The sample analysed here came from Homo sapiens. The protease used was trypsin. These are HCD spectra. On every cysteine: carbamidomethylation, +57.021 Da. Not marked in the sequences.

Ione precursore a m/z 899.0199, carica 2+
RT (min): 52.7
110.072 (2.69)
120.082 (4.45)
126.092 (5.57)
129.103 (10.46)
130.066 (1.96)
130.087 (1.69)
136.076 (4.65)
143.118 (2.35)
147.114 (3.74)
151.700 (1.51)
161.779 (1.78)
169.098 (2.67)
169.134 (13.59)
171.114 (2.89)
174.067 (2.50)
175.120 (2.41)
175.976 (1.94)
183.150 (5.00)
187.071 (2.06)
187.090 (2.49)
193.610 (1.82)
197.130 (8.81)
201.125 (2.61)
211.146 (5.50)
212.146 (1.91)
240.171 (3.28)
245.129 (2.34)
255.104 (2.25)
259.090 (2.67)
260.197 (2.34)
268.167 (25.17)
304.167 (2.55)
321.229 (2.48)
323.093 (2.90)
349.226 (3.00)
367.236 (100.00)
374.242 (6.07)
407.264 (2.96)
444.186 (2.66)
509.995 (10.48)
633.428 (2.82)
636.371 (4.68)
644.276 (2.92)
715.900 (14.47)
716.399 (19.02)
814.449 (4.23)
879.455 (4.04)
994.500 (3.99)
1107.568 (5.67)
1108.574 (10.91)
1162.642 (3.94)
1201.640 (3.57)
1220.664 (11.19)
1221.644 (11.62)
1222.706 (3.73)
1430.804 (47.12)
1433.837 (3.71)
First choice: (ac)-KPVPLLLDQDYVNLK, 55%; K(ac)PVPLLLDQDYVNLK, 40%
Measured neutral mass: 1796.025 Da
Annotated peaks (first sequence):
110.072 (2.69) (?)
120.082 (4.45) (?)
126.092 (5.57) (?)
129.103 (10.46) (y_1-H2O)
130.066 (1.96) (?)
130.087 (1.69) (y_1-NH3)
136.076 (4.65) (imm. Y)
143.118 (2.35) (a_1)
147.114 (3.74) (y_1)
151.700 (1.51) (?)
161.779 (1.78) (?)
169.098 (2.67) (?)
169.134 (13.59) (internal PV-CO)
171.114 (2.89) (b_1)
174.067 (2.50) (?)
175.120 (2.41) (?)
175.976 (1.94) (?)
183.150 (5.00) (internal PL-CO)
187.071 (2.06) (?)
187.090 (2.49) (?)
193.610 (1.82) (?)
197.130 (8.81) (internal PV)
201.125 (2.61) (?)
211.146 (5.50) (internal PL)
212.146 (1.91) (internal PL 13C)
240.171 (3.28) (a_2)
245.129 (2.34) (?)
255.104 (2.25) (?)
259.090 (2.67) (?)
260.197 (2.34) (y_2)
268.167 (25.17) (b_2)
304.167 (2.55) (?)
321.229 (2.48) (?)
323.093 (2.90) (?)
349.226 (3.00) (b_3-H2O)
367.236 (100.00) (b_3)
374.242 (6.07) (y_3)
407.264 (2.96) (internal PVPL)
444.186 (2.66) (?)
509.995 (10.48) (?)
633.428 (2.82) (?)
636.371 (4.68) (y_5)
644.276 (2.92) (?)
715.900 (14.47) (y_12²⁺)
716.399 (19.02) (y_12²⁺ 13C)
814.449 (4.23) (?)
879.455 (4.04) (y_7)
994.500 (3.99) (y_8)
1107.568 (5.67) (y_9)
1108.574 (10.91) (?)
1162.642 (3.94) (?)
1201.640 (3.57) (?)
1220.664 (11.19) (y_10)
1221.644 (11.62) (?)
1222.706 (3.73) (?)
1430.804 (47.12) (y_12)
1433.837 (3.71) (?)